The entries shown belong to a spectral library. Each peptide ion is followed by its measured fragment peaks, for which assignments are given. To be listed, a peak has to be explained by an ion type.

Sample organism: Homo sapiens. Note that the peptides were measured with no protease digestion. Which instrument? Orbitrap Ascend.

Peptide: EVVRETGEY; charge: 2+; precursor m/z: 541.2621
picco 136.076: 31 <Imm-Y>
picco 141.066: 2 <int(TG-H2O)>
picco 159.076: 3 <int(TG)>
picco 182.081: 54 <y1>
picco 187.072: 8 <int(GE)>
picco 201.124: 24 <a2>
picco 211.108: 2 <b2-H2O>
picco 229.118: 4 <b2>
picco 288.119: 2 <int(ETG)>
picco 293.113: 17 <y2-H2O>
picco 310.176: 2 <b3-H2O>
picco 311.124: 1 <y2>
picco 350.135: 3 <y3-H2O>
picco 466.278: 5 <b4-H2O>
picco 484.288: 2 <b4>
picco 585.337: 1 <a5>
picco 595.320: 9 <b5-H2O>
picco 613.329: 4 <b5>
picco 686.383: 2 <a6>
picco 696.368: 25 <b6-H2O>
picco 714.378: 10 <b6>
picco 736.329: 2 <y6-H2O>
picco 743.407: 2 <a7>
picco 753.389: 34 <b7-H2O>
picco 771.400: 21 <b7>
picco 835.398: 5 <y7-H2O>
picco 853.405: 36 <y7>
picco 872.448: 18 <a8>
picco 882.432: 100 <b8-H2O>
picco 900.443: 100 <b8>
picco 952.473: 2 <y8>
Conf.: very strong, 99%

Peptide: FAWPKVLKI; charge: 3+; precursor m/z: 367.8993
picco 120.081: 100 <Imm-F>
picco 132.102: 2 <y1>
picco 159.092: 18 <Imm-W>
picco 191.118: 9 <a2>
picco 219.113: 2 <b2>
picco 242.186: 5 <y2-H2O>
picco 260.197: 11 <y2>
picco 325.224: 10 <int(PKV)>
picco 341.255: 3 <int(KVL)>
picco 373.282: 5 <y3>
picco 433.780: 2 <y7-NH3²⁺>
picco 438.308: 14 <int(PKVL)>
picco 469.350: 2 <int(KVLK)>
picco 472.350: 5 <y4>
picco 477.810: 3 <y8²⁺>
picco 566.403: 14 <int(PKVLK)>
picco 600.446: 3 <y5>
picco 697.498: 57 <y6>
picco 883.580: 4 <y7>
Conf.: very strong, 99%